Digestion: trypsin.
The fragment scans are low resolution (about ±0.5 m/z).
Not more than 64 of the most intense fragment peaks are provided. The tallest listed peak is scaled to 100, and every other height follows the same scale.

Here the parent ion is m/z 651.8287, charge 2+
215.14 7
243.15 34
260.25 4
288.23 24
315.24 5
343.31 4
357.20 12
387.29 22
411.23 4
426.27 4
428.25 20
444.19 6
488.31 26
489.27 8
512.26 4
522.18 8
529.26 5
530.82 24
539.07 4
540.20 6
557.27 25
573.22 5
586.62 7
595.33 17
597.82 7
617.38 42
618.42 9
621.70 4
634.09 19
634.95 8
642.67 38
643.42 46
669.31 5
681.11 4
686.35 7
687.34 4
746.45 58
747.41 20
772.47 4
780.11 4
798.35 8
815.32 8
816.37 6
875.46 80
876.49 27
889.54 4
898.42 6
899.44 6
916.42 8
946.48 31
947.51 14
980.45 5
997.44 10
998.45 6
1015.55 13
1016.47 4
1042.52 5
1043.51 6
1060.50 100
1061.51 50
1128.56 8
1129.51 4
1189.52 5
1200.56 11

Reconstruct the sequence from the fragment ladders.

Precursor: m/z 651.8287; charge: 2+; neutral mass: 1301.643 Da.

The y ladder begins at 19.018 (water plus a proton) and is read from the C-terminus:
y2 288.23: +269.21 = maybe L/I + R; order not shown
y3 387.29: +99.06 = V
y4 488.31: +101.02 = T
y5 617.38: +129.07 = E
y6 746.45: +129.07 = E
y7 875.46: +129.01 = E
y8 946.48: +71.02 = A
y9 1060.50: +114.02 = N
y10 1189.52: +129.02 = E
Last y -> MH+ (whole peptide): 113.13 = L/I

b ladder, starting at 1.007 for a proton, read from the N-terminus:
b2 243.15: +242.14 = maybe E + L/I, or K/Q + N; order not shown
b3 357.20: +114.05 = N
b4 428.25: +71.05 = A
b5 557.27: +129.02 = E
b6 686.35: +129.08 = E
b7 815.32: +128.97 = E
b8 916.42: +101.10 = T
b9 1015.55: +99.13 = V
b10 1128.56: +113.01 = L/I
What remains between the final b ion and the whole peptide (MH+, less water)? 156.08 = R

Matched peptide: IENAEEETVLR. Calculated mass: 1301.646 Da. The ladders do not distinguish L from I.

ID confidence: secure
Peak annotations: y(2) 288.23, y(3) 387.29, y(4) 488.31, y(5) 617.38, y(6) 746.45, y(7) 875.46, y(8) 946.48, y(9) 1060.50, y(9)++ 530.82, y(10) 1189.52, y(10)++ 595.33, b(2) 243.15, b(3) 357.20, b(4) 428.25, b(5) 557.27, b(6) 686.35, b(7) 815.32, b(8) 916.42, b(9) 1015.55, b(10) 1128.56, y(9)-H2O 1042.52, y(9)-NH3 1043.51, b(4)-NH3 411.23, b(5)-NH3 540.20, b(6)-NH3 669.31, b(7)-NH3 798.35, b(8)-H2O 898.42, b(8)-NH3 899.44, b(9)-H2O 997.44, a(2) 215.14, a(5) 529.26, p-H2O++ 642.67, y(4) M+1 489.27, y(5) M+1 618.42, y(6) M+1 747.41, y(7) M+1 876.49, y(8) M+1 947.51, b(9) M+1 1016.47, y(9) M+1 1061.51, b(10) M+1 1129.51